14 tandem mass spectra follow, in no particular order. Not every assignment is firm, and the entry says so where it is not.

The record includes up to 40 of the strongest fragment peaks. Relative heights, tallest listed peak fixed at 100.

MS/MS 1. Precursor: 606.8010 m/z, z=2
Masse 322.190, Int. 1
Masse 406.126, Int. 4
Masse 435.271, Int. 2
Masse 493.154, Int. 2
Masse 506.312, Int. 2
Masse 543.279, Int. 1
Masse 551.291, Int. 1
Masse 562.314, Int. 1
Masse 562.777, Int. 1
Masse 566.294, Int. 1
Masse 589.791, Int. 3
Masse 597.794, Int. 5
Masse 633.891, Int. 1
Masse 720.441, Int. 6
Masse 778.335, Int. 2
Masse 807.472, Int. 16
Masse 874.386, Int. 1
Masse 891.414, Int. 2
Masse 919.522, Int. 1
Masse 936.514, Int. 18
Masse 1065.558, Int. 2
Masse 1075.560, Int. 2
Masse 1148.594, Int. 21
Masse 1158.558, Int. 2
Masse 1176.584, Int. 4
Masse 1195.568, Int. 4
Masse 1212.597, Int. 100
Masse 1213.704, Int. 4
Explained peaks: y2 (322.190); y3 (435.271); y4 (506.312); y5 (720.441); y6 (807.472); y7 (936.514); y8 (1065.558); b3 (406.126); b6 (778.335); b7 (891.414); b7-NH3 (874.386); parent-H2O++ (597.794); parent (1212.597)
Sequences that fit:
1) M[Oxidation]EESK[hydroxyisobutyryl]ALFR (confidence 0.90)
Calculated mass: 1211.5856 Da | Matched intensity: 76% | Measured neutral mass: 1211.587 Da | Order taken from the database: F8-R9

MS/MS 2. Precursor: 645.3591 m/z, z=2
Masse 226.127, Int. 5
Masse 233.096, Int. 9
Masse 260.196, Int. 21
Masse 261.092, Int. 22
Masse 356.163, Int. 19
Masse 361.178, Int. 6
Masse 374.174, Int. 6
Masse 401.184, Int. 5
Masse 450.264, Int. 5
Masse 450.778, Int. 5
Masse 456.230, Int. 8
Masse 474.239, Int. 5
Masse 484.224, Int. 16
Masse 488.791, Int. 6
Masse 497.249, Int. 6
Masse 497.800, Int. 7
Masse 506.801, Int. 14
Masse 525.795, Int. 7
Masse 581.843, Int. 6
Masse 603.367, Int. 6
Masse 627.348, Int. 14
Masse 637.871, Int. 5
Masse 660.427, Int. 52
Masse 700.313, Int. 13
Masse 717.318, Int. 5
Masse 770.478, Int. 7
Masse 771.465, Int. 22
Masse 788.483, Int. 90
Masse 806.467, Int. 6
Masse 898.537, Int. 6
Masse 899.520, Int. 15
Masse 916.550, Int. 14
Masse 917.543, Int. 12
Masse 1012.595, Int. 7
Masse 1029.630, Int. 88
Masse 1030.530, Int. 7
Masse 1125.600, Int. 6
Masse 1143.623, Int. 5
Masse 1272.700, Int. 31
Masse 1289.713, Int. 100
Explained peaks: y2 (260.196); y5 (660.427); y6 (788.483); y7 (916.550); y8 (1029.630); b2 (261.092); b3 (374.174); b6 (717.318); b8 (1030.530); b9 (1143.623); y6-H2O (770.478); y6-NH3 (771.465); y7-H2O (898.537); y7-NH3 (899.520); y7-NH3++ (450.264); y8-NH3 (1012.595); y8-NH3++ (506.801); b3-H2O (356.163); b4-H2O (484.224); b9-H2O (1125.600); a2 (233.096); parent (1289.713)
Sequences that fit:
1) EMLQQSK[Lactyl]ILK (confidence 0.80)
Measured neutral mass: 1288.704 Da

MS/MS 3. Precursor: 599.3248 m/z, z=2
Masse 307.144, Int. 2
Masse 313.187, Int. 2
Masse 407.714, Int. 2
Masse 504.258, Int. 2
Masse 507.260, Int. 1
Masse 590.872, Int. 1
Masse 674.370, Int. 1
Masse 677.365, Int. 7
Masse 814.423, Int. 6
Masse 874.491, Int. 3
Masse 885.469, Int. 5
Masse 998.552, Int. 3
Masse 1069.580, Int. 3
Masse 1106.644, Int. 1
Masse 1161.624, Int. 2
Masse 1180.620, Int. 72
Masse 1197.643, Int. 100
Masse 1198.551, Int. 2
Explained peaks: y2 (307.144); y3 (507.260); y5 (677.365); y6 (814.423); y6++ (407.714); y7 (885.469); y8 (998.552); y9 (1069.580); b3 (313.187); b5-NH3 (504.258); parent (1197.643)
Sequences that fit:
1) QALAHGLK[Lactyl]C[Carbamidomethyl]K (confidence 0.90)
Calculated mass: 1196.6336 Da | Matched intensity: 62% | Protein match: Aconitate hydratase, mitochondrial (Aco2, Q99KI0) | Position in protein: 402-411 | Measured neutral mass: 1196.635 Da | Order taken from the database: G6-L7, C9-K10

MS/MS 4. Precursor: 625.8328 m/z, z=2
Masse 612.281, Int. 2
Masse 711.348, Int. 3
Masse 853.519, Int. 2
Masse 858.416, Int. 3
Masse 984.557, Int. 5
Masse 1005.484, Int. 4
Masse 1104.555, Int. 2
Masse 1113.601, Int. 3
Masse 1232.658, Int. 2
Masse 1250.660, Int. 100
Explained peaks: y6 (853.519); y7 (984.557); y8 (1113.601); b4 (612.281); b5 (711.348); b6 (858.416); b7 (1005.484); b8 (1104.555); parent (1250.660)
Sequences that fit:
1) HEMK[hydroxyisobutyryl]VFFVK (confidence 0.90)
Calculated mass: 1249.6529 Da | Matched intensity: 98% | Protein match: AP-1 complex subunit beta-1 (Ap1b1, O35643) | Position in protein: 319-327 | Measured neutral mass: 1249.651 Da | Order taken from the database: none

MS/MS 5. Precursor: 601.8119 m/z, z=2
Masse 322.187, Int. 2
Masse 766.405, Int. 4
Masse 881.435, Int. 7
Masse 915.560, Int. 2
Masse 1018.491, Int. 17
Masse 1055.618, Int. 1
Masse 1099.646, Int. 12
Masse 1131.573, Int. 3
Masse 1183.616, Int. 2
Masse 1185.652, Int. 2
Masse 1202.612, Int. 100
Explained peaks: y5 (766.405); y6 (881.435); y7 (1018.491); y8 (1131.573); b3 (322.187); parent (1202.612)
Sequences that fit:
1) AIHDK[Lactyl]EYVR (confidence 0.65)
Measured neutral mass: 1201.609 Da

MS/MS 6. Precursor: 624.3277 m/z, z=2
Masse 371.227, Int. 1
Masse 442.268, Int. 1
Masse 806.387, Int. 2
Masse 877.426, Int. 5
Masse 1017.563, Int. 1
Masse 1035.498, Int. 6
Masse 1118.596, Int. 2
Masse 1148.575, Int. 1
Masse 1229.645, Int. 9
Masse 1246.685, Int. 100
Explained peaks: y7 (806.387); y8 (877.426); y10 (1035.498); y11 (1148.575); b4 (371.227); b5 (442.268)
Sequences that fit:
1) VLGTAGSEEGK[Lactyl]K (confidence 0.35)
Measured neutral mass: 1246.641 Da

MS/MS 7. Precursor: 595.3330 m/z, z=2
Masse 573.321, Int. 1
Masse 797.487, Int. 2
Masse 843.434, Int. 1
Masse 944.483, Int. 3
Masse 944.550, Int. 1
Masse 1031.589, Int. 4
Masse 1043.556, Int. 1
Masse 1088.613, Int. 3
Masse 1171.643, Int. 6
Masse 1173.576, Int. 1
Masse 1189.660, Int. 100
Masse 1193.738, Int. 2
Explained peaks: y6 (797.487); y7 (944.550); y8 (1031.589); y9 (1088.613); b7 (843.434); b8 (944.483); b9 (1043.556); parent (1189.660)
Sequences that fit:
1) TGSFK[Lactyl]HLTVK (confidence 0.40)
Measured neutral mass: 1188.651 Da

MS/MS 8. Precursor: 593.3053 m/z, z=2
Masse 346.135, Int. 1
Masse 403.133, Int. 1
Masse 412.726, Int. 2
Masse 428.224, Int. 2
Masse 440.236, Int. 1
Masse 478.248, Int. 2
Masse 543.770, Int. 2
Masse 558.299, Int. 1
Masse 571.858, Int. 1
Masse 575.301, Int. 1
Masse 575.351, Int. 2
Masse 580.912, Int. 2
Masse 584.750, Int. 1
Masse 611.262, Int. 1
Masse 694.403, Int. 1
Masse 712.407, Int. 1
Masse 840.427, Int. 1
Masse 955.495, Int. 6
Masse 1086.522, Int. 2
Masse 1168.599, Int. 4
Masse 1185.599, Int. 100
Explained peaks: y4 (575.351); y5 (712.407); y7 (955.495); y7++ (478.248); y8 (1086.522); y8++ (543.770); b5 (611.262); y5-H2O (694.403); parent (1185.599)
Sequences that fit:
1) VMDQHK[Lactyl]LSR (confidence 0.35)
Measured neutral mass: 1184.596 Da

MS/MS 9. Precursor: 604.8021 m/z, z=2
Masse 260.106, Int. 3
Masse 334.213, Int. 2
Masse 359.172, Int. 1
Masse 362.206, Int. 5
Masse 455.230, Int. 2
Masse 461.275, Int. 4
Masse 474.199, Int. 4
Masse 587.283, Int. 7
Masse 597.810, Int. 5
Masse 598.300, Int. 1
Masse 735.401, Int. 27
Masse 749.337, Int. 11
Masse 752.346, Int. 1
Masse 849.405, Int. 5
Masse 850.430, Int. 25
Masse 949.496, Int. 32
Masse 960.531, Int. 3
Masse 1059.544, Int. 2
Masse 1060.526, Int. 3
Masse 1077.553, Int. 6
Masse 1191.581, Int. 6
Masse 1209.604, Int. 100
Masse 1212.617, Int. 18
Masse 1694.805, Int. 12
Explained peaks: y5 (735.401); y6 (850.430); y7 (949.496); y8 (1077.553); b2 (260.106); b3 (359.172); b4 (474.199); y8-H2O (1059.544); y8-NH3 (1060.526)
Sequences that fit:
1) MQVDPQK[Lactyl]YK (confidence 0.85)
Calculated mass: 1207.5907 Da | Matched intensity: 36% | Protein match: Solute carrier family 25 member 3 (Slc25a3, Q8VEM8) | Position in protein: 88-96 | Measured neutral mass: 1207.590 Da | Order taken from the database: P5-K9

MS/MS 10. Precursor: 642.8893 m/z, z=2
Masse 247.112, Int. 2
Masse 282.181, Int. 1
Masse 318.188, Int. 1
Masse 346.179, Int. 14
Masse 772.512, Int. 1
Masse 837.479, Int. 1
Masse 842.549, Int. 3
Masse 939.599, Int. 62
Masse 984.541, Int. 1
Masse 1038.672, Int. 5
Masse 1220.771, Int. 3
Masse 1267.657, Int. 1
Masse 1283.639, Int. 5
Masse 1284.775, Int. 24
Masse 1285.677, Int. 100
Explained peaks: y7 (842.549); y8 (939.599); y9 (1038.672); b2 (247.112); b3 (346.179); b3-CH4SO (282.181); a3 (318.188); parent (1284.775)
Sequences that fit:
1) M[Oxidation]VVPAALK[hydroxyisobutyryl]VVR (confidence 0.35)
Measured neutral mass: 1283.764 Da

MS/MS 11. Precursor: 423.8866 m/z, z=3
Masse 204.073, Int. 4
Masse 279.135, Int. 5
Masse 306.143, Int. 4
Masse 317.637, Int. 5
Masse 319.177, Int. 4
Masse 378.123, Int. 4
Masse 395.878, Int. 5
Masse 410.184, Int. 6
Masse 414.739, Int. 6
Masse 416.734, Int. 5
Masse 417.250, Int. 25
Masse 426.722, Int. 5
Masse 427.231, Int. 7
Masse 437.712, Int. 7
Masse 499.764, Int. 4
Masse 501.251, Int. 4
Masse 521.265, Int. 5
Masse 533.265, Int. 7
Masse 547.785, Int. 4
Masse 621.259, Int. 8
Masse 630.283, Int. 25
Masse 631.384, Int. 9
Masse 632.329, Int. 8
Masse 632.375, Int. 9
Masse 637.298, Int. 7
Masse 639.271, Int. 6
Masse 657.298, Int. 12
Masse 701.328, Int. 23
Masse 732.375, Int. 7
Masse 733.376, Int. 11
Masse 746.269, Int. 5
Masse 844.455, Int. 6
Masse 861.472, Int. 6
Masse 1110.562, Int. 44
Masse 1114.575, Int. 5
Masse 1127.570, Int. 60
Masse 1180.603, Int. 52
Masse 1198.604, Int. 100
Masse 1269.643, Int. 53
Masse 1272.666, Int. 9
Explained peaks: y3 (417.250); y4 (631.384); y6 (861.472); y7++ (499.764); y8 (1127.570); y9 (1198.604); b6 (639.271); y6-NH3 (844.455); y8-NH3 (1110.562); y9-H2O (1180.603); b6-H2O (621.259); parent (1269.643)
Sequences that fit:
1) AAEHETK[hydroxyisobutyryl]ELR (confidence 0.90)
Calculated mass: 1268.6361 Da | Matched intensity: 64% | Protein match: Equilibrative nucleobase transporter 1 (Slc43a3, A2AVZ9) | Position in protein: 238-247 | Measured neutral mass: 1268.638 Da | Order taken from the database: E5-T6, E8-R10

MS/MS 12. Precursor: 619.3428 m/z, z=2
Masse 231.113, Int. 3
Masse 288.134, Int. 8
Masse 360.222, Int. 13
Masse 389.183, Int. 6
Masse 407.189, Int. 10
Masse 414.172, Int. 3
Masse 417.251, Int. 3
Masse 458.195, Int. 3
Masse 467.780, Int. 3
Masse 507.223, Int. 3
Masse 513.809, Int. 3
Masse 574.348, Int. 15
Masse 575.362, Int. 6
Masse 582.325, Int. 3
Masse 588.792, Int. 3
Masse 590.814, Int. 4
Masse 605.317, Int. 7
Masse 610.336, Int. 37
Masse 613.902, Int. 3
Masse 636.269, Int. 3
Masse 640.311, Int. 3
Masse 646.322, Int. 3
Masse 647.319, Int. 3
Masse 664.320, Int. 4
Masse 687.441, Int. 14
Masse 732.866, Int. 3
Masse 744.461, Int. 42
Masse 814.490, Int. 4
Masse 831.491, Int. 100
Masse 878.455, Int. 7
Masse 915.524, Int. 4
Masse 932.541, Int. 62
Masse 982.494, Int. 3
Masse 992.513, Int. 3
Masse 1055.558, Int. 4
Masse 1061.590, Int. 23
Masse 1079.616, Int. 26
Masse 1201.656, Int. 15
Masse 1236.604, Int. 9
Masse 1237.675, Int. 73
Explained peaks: y4 (360.222); y5 (574.348); y6 (687.441); y7 (744.461); y8 (831.491); y9 (932.541); y10 (1079.616); b4 (407.189); b7 (664.320); b8 (878.455); b10 (992.513); y9-NH3 (915.524); y10-H2O (1061.590); y11-NH3++ (582.325); b3-H2O (288.134); b4-H2O (389.183); b7-H2O (646.322); parent-H2O++ (610.336); parent (1237.675)
Sequences that fit:
1) GTFTSGLK[hydroxyisobutyryl]GGVK (confidence 0.90)
Calculated mass: 1236.6714 Da | Matched intensity: 83% | Protein match: Succinate--CoA ligase [ADP-forming] subunit beta, mitochondrial (Sucla2, Q9Z2I9) | Position in protein: 109-120 | Measured neutral mass: 1236.671 Da | Order taken from the database: G1-T2, V11-K12

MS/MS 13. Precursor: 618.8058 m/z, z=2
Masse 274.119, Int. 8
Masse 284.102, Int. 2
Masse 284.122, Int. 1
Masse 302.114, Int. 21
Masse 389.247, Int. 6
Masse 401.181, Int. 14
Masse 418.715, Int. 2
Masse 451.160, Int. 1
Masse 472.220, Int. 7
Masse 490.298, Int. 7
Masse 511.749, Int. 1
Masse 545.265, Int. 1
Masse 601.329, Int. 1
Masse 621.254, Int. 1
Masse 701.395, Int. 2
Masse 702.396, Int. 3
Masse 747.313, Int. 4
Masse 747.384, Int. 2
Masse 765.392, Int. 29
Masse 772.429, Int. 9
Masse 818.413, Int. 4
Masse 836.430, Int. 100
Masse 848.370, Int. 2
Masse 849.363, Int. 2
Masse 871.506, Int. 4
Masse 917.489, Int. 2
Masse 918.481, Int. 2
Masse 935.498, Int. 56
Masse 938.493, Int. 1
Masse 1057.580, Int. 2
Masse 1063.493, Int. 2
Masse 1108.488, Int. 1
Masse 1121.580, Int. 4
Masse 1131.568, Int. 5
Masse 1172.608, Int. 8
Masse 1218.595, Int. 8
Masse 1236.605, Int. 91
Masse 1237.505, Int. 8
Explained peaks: y2 (389.247); y3 (490.298); y5 (765.392); y6 (836.430); y6++ (418.715); y7 (935.498); y8 (1121.580); b2 (302.114); b3 (401.181); b4 (472.220); b6 (747.313); b7 (848.370); y4-NH3 (601.329); y5-CH4SO (701.395); y5-H2O (747.384); y6-CH4SO (772.429); y6-H2O (818.413); y7-CH4SO (871.506); y7-H2O (917.489); y7-NH3 (918.481); y8-CH4SO (1057.580); b2-H2O (284.102); a2 (274.119); parent (1236.605)
Sequences that fit:
1) DWVAM[Oxidation]QTK[hydroxyisobutyryl]R (confidence 0.90)
Calculated mass: 1235.5969 Da | Matched intensity: 90% | Protein match: Cytochrome c oxidase subunit 4 isoform 1, mitochondrial (Cox4i1, P19783) | Position in protein: 136-144 | Measured neutral mass: 1235.597 Da | Order taken from the database: M5-Q6, K8-R9

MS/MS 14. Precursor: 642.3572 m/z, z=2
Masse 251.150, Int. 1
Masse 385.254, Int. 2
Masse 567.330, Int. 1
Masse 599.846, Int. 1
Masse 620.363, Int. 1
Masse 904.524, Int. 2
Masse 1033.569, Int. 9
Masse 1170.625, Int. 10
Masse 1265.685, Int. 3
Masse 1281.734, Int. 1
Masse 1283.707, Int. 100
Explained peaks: y3 (385.254); y7 (904.524); y8 (1033.569); y9 (1170.625); b2 (251.150); parent (1283.707)
Sequences that fit:
1) IHEK[hydroxyisobutyryl]AFSPLR (confidence 0.35)
Measured neutral mass: 1282.700 Da

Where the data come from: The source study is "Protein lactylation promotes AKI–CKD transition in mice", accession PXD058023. The sample derives from Mus musculus. For digestion, trypsin was used. Acquisition was done on timsTOF Pro. Fragment peaks have been charge-reduced to 1+ wherever their charge could be determined.